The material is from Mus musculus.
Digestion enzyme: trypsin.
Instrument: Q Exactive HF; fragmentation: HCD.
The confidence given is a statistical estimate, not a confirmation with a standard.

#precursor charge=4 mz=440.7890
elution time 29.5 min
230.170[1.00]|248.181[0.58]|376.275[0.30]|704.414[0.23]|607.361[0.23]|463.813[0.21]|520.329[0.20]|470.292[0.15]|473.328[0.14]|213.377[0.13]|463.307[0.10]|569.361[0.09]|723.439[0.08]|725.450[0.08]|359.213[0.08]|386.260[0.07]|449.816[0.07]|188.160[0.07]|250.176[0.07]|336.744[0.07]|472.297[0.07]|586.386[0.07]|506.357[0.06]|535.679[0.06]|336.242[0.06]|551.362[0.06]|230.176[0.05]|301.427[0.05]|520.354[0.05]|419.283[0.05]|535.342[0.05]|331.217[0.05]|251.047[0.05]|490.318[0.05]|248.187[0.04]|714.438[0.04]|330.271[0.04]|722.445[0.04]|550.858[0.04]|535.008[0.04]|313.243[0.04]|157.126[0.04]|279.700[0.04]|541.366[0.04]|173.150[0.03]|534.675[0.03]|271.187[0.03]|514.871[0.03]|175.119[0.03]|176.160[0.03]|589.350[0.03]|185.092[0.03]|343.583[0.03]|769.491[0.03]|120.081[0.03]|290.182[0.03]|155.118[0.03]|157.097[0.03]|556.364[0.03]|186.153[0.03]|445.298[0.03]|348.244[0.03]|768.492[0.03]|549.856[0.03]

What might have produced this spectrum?
[TMT6plex]-TRVK[TMT6plex]LPSGSK[TMT6plex]
ID confidence: very high

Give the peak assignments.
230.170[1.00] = intact tag|248.181[0.58] = ?|376.275[0.30] = y(1)|704.414[0.23] = y(5)|607.361[0.23] = y(4)|463.813[0.21] = b(4)-17^2|520.329[0.20] = y(3)|470.292[0.15] = b(2)-17|473.328[0.14] = ?|213.377[0.13] = ?|463.307[0.10] = y(2)|569.361[0.09] = b(3)-17|723.439[0.08] = ?|725.450[0.08] = ?|359.213[0.08] = ?|386.260[0.07] = ?|449.816[0.07] = ?|188.160[0.07] = ?|250.176[0.07] = ?|336.744[0.07] = ?|472.297[0.07] = ?|586.386[0.07] = b(3)|506.357[0.06] = ?|535.679[0.06] = ?|336.242[0.06] = ?|551.362[0.06] = ?|230.176[0.05] = ?|301.427[0.05] = ?|520.354[0.05] = b(5)-17^2|419.283[0.05] = ?|535.342[0.05] = ?|331.217[0.05] = b(1)|251.047[0.05] = ?|490.318[0.05] = ?|248.187[0.04] = ?|714.438[0.04] = ?|330.271[0.04] = ?|722.445[0.04] = ?|550.858[0.04] = ?|535.008[0.04] = ?|313.243[0.04] = ?|157.126[0.04] = ?|279.700[0.04] = ?|541.366[0.04] = ?|173.150[0.03] = ?|534.675[0.03] = ?|271.187[0.03] = ?|514.871[0.03] = ?|175.119[0.03] = ?|176.160[0.03] = ?|589.350[0.03] = y(4)-18|185.092[0.03] = ?|343.583[0.03] = ?|769.491[0.03] = ?|120.081[0.03] = ?|290.182[0.03] = ?|155.118[0.03] = ?|157.097[0.03] = ?|556.364[0.03] = ?|186.153[0.03] = ?|445.298[0.03] = y(2)-18|348.244[0.03] = ?|768.492[0.03] = ?|549.856[0.03] = ?